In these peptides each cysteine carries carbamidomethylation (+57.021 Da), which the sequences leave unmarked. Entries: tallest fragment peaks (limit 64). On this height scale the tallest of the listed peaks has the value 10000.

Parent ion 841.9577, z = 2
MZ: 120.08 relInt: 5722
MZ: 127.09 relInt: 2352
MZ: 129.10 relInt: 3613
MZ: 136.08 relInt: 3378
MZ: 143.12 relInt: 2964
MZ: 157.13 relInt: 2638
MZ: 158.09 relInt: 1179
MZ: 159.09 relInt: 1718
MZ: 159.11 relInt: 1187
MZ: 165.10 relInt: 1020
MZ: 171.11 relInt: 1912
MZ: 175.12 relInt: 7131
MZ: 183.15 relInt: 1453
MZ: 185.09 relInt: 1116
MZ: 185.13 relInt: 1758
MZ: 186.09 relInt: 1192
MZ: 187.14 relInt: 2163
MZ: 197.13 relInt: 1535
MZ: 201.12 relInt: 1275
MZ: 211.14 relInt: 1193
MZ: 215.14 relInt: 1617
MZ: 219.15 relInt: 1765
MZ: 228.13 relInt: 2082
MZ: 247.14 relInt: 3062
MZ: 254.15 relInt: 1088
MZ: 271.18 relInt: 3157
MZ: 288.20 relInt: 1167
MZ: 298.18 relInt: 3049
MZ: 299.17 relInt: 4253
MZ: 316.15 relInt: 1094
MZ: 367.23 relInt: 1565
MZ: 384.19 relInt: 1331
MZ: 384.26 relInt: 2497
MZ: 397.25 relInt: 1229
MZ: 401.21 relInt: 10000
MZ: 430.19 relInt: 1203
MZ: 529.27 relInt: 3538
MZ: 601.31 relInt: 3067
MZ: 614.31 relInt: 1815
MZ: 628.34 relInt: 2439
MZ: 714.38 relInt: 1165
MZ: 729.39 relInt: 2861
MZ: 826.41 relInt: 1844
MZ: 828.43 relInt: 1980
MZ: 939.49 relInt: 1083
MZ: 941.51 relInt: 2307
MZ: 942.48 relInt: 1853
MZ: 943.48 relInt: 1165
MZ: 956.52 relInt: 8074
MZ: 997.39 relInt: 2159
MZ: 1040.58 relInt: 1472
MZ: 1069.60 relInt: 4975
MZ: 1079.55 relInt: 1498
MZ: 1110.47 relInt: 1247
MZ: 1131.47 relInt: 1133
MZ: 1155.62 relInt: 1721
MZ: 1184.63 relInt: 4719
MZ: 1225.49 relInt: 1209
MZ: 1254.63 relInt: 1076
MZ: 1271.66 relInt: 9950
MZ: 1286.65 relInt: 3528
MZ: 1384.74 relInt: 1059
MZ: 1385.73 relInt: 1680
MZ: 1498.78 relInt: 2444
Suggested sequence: SPLVMDVLNIPNSQR
Probability correct: 0.90
PTMs: none
Calculated mass: 1681.8821 Da
Intensity explained: 19%
Cleavages seen: 10 of 14
Protein's organism: Dreissena polymorpha
Observed mass: 1681.901 Da
Residues whose order the peaks leave open: S1-P2, P11-Q14
Annotated peaks: y1 (175.12), y11 (1286.65), y5 (601.31), b3 (298.18), y8 (941.51), y7 (828.43), y10 (1155.62), y12 (1385.73), y9 (1040.58), b4 (397.25), y1-NH3 (158.09), y6 (714.38), b2 (185.09)

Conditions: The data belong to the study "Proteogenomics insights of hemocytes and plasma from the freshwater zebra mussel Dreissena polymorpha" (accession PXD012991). Species sampled: Dreissena polymorpha. enzyme=trypsin. The spectra were recorded on Q Exactive.